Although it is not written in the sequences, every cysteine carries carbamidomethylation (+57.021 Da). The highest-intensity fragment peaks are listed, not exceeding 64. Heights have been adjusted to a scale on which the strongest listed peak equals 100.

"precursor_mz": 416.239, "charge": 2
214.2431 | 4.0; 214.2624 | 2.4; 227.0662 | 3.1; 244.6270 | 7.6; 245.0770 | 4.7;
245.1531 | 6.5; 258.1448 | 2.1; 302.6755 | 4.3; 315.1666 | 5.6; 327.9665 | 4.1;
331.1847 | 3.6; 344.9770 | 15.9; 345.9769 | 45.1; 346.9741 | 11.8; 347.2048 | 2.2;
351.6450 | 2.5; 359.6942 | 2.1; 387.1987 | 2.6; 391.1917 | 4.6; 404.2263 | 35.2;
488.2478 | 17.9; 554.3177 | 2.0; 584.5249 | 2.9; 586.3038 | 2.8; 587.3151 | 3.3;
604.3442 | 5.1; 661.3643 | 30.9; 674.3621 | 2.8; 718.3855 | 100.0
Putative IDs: {"IGGK(+72.02)GTAR": "moderate, 75%"}
Neutral mass: 830.463 Da
Annotated peaks:
718.3855 → y(7)+
404.2263 → y(4)+
661.3643 → y(6)+
315.1666 → internal GGK(+72.02)
604.3442 → y(5)+
302.6755 → y(5)++
331.1847 → y(6)++
587.3151 → y(5)-NH3+
387.1987 → y(4)-NH3+
347.2048 → y(3)+
258.1448 → internal GK(+72.02)
359.6942 → y(7)++

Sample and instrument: Material from Homo sapiens was analysed. Experimental condition: strain: HepG2; material: cells; health: hepatoblastoma; genotype: SIRT1 knockout; extract: lysine lactylation peptide enrichment (pan anti-Kla). Protein cleavage by trypsin. MS instrument: Q Exactive HF | fragmentation: HCD.